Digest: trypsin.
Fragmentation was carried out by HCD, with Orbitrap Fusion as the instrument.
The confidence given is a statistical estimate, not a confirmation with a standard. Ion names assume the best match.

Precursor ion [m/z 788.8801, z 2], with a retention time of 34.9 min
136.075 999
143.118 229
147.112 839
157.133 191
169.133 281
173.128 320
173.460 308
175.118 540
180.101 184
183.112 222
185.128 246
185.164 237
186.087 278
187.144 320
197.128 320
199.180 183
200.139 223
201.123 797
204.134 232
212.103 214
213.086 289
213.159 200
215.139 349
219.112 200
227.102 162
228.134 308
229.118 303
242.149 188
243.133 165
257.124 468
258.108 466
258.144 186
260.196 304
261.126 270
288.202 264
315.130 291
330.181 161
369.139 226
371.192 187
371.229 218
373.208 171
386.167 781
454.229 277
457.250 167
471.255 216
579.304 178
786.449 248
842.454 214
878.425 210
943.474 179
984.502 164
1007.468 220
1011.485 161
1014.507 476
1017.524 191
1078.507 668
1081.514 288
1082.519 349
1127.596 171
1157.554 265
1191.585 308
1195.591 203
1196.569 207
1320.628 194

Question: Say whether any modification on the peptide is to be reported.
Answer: Reportable modification: yes; oxidation on M8.

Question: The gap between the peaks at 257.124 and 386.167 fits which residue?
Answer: The gap comes to 129.043. The residue that fits is glutamate (E), residue mass 129.043.

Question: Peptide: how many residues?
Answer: Residue count: 14.

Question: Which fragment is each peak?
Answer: y(1) = 147.112, y(2) = 260.196, y(7) = 878.425, y(8) = 1007.468, y(9) = 1078.507, y(10) = 1191.585, y(11) = 1320.628, b(3) = 257.124, b(4) = 386.167, y(3)-18 = 371.229, y(8)-64 = 943.474, y(9)-64 = 1014.507, y(10)-64 = 1127.596, b(4)-17 = 369.139, GQE internal = 315.130, QEI internal = 371.192

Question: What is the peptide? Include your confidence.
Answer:
#1 AGQEIAEM(+15.99)NLDEIK | very strong

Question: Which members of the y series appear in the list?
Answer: y1, y2, y7, y8, y9, y10 and y11.

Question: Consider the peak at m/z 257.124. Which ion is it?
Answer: Peak at m/z 257.124, assigned b(3): the first 3 residues (AGQ), charge 1+.